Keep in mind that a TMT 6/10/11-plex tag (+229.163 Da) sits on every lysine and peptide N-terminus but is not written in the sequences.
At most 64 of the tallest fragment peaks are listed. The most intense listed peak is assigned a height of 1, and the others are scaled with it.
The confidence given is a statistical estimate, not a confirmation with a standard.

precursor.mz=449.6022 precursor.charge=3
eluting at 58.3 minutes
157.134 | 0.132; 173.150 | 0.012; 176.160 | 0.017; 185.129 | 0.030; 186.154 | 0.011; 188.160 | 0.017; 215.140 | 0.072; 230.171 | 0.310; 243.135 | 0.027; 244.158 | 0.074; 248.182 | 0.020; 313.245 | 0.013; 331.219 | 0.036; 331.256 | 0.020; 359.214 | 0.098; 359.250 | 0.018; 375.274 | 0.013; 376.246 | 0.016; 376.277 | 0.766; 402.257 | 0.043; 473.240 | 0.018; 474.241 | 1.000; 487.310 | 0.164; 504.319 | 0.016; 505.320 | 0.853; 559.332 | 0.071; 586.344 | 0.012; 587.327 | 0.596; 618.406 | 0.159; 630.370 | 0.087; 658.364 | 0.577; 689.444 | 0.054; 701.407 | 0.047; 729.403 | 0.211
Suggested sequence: EDLAALEK (99%)
Mods: only the fixed ones
Formula: C54[13C]8H105N11[15N]2O19
Theoretical neutral mass: 1345.7859 Da
Precursor error: -0.8 ppm
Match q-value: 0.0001
Measured neutral mass: 1345.785 Da
Matched peaks:
157.134 | 0.132 [int LA-CO]; 173.150 | 0.012 [?]; 176.160 | 0.017 [?]; 185.129 | 0.030 [int LA]; 186.154 | 0.011 [?]; 188.160 | 0.017 [?]; 215.140 | 0.072 [int LE-CO]; 230.171 | 0.310 [cleaved tag]; 243.135 | 0.027 [int LE]; 244.158 | 0.074 [y2-H2O++]; 248.182 | 0.020 [?]; 313.245 | 0.013 [?]; 331.219 | 0.036 [a1]; 331.256 | 0.020 [?]; 359.214 | 0.098 [b1]; 359.250 | 0.018 [y1-NH3]; 375.274 | 0.013 [?]; 376.246 | 0.016 [?]; 376.277 | 0.766 [y1]; 402.257 | 0.043 [?]; 473.240 | 0.018 [?]; 474.241 | 1.000 [b2]; 487.310 | 0.164 [y2-H2O]; 504.319 | 0.016 [?]; 505.320 | 0.853 [y2]; 559.332 | 0.071 [a3]; 586.344 | 0.012 [?]; 587.327 | 0.596 [b3]; 618.406 | 0.159 [y3]; 630.370 | 0.087 [a4]; 658.364 | 0.577 [b4]; 689.444 | 0.054 [y4]; 701.407 | 0.047 [a5]; 729.403 | 0.211 [b5]

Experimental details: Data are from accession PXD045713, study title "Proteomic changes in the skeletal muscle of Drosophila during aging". Sample source (organism): Drosophila melanogaster. Sample details: run type: fraction series; strain: w1118; material: thorax (skeletal muscle), male; mixed conditions: age 1 week and 8 weeks; fraction: 6. The proteins were cleaved with trypsin. How were the spectra acquired? On Orbitrap Fusion, using HCD.